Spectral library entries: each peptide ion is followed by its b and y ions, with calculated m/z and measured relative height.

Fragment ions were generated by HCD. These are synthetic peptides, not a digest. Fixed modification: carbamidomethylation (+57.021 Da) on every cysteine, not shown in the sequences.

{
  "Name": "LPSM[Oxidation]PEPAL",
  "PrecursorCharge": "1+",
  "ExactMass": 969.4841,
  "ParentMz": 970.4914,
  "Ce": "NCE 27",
  "Mz": [203.139,211.144,298.176,300.192,429.234,445.212,526.287,542.264,671.307,673.323,760.355,768.360,839.397,857.407],
  "y": [1,4,3,40,1,49,60,3,100,7,4,2,20,18],
  "ann": ["y2","b2","b3","y3","y4","b4","y5","b5","b6","y6","y7","b7","b8","y8"]
}

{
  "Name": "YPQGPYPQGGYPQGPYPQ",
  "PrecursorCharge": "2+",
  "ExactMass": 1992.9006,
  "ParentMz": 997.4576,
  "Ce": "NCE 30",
  "Mz": [147.076,244.129,261.123,389.182,407.193,446.203,504.245,543.256,561.267,706.320,786.378,931.431,949.441,988.452,1045.474,1063.484,1208.537,1288.596,1305.590,1433.648,1490.670,1587.723,1733.792,1750.786],
  "y": [11,100,2,1,3,1,4,8,7,5,13,3,1,1,6,1,13,1,1,3,2,1,1,2],
  "ann": ["y1","y2","b2","b3","y3","b4","y4","b5","y5","b6","y7","b8","y8","b9","b10","y10","b11","y12","b12","b13","b14","b15","y16","b16"]
}

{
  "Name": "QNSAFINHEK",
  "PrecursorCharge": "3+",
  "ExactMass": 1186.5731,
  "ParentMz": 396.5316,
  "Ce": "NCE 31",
  "Mz": [147.113,207.111,243.109,264.132,276.155,320.674,330.141,394.208,401.178,413.214,429.727,473.243,521.241,527.257,640.341,787.410,858.447,945.479],
  "y": [18,3,2,11,13,21,2,53,6,36,12,8,2,100,61,37,8,2],
  "ann": ["y1","y3++","b2","y4++","y2","y5++","b3","y6++","b4","y3","y7++","y8++","b9++","y4","y5","y6","y7","y8"]
}

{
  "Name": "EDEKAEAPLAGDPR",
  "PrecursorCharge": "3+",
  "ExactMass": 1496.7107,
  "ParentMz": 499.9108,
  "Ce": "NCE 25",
  "Mz": [175.119,245.077,258.132,272.172,363.201,374.119,387.169,387.199,398.719,435.696,444.220,492.238,502.214,515.257,527.756,573.251,613.780,627.328,628.341,684.841,702.294,725.394,773.331,796.431,870.384,983.468],
  "y": [2,2,5,100,12,1,1,1,2,23,17,4,1,38,3,1,1,1,14,1,3,5,25,1,1,7],
  "ann": ["y1","b2","y5++","y2","y7++","b3","b7++","y3","y8++","b8++","y4","b9++","b4","y5","b10++","b5","b12++","y12++","y6","y13++","b6","y7","b7","y8","b8","b9"]
}

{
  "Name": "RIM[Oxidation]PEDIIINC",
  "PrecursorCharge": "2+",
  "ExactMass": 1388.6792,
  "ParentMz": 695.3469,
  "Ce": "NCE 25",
  "Mz": [179.048,293.091,406.175,436.221,492.763,549.305,758.350,871.434,984.518,1097.602,1211.645],
  "y": [28,66,19,8,19,10,8,39,100,84,22],
  "ann": ["y1","y2","y3","b7++","b8++","b9++","b6","b7","b8","b9","b10"]
}

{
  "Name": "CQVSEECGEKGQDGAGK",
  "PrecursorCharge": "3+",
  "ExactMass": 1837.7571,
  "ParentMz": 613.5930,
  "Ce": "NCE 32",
  "Mz": [147.113,204.134,289.096,332.193,388.165,473.733,553.748,618.270,632.300,682.791,726.307,775.841,839.870],
  "y": [12,16,58,21,16,7,18,24,13,14,100,95,7],
  "ann": ["y1","y2","b2","y4","b3","y10++","y11++","y12++","y7","y13++","y14++","y15++","y16++"]
}